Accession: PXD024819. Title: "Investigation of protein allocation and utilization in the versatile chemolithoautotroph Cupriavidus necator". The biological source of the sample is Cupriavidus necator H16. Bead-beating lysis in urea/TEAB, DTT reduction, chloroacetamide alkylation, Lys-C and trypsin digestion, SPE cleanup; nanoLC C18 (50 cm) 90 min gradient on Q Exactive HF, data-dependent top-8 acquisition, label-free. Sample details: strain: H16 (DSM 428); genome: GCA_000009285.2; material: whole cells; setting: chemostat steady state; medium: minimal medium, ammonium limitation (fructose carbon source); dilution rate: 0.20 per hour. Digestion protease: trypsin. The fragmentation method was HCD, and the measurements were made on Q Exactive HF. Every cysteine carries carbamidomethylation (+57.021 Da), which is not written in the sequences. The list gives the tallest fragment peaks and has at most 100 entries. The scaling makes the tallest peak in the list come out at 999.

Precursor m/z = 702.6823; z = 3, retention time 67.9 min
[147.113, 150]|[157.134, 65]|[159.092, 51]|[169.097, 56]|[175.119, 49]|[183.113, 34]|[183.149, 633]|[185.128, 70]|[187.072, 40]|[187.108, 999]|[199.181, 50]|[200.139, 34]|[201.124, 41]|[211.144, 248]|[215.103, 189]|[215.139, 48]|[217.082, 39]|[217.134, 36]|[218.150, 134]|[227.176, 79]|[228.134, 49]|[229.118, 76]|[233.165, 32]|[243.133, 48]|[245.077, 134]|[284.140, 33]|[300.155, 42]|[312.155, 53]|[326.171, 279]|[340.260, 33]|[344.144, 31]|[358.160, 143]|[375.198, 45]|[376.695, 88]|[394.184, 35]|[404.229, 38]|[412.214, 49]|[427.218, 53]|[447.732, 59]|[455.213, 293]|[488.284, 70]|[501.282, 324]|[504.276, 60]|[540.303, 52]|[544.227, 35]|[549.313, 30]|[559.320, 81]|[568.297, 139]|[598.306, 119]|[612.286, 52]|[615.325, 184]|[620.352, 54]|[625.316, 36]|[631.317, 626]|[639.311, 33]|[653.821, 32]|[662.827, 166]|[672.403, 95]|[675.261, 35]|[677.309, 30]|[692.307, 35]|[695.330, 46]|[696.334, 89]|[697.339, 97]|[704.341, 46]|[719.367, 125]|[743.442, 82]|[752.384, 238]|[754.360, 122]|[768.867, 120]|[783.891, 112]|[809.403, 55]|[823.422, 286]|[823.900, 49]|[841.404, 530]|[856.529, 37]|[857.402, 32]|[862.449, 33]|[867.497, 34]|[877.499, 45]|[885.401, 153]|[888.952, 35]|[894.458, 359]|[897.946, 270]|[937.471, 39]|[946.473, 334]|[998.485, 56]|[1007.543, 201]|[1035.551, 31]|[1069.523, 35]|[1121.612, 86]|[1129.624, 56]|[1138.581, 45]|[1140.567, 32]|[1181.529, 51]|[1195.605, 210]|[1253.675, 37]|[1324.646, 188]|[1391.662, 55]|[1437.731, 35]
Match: DVPLDEIEGMLAAHNPWAK
Certainty: firm
Molecular formula: C94H144N24O29S; Error: -0.0 ppm; Share of listed intensity explained: 77%; Species: Cupriavidus necator; Precursor neutral mass: 2105.025 Da; Stretches of unproven order: D1-V2
Fragment matches:
ion	m/z
y(1)	147.113
int(LA-CO)	157.134
Imm-W	159.092
int(PL-CO)	183.149
int(LA)	185.128
int(EG)	187.072
a(2)	187.108
y(2)-H2O	200.139
y(2)-NH3	201.124
int(PL)	211.144
b(2)	215.103
int(EI-CO)	215.139
int(DE-CO)	217.082
y(2)	218.150
int(LD)	229.118
int(EI)	243.133
int(DE)	245.077
int(PW)	284.140
int(IEG)	300.155
b(3)	312.155
int(PLD)	326.171
int(LDE)	358.160
y(6)++	376.695
int(AAHN)	394.184
y(3)	404.229
y(7)++	412.214
y(8)++	447.732
int(PLDE)	455.213
y(4)	501.282
y(9)++	504.276
int(PLDEI)	568.297
y(11)++	598.306
y(5)	615.325
y(17)+++	631.317
y(12)-H2O++	653.821
y(12)++	662.827
int(PLDEIE)	697.339
y(13)++	719.367
y(6)	752.384
y(14)++	783.891
y(7)	823.422
y(15)++	841.404
y(8)	894.458
y(16)++	897.946
y(17)-H2O++	937.471
y(17)++	946.473
y(9)	1007.543
y(10)	1138.581
y(11)	1195.605
y(12)	1324.646
y(13)	1437.731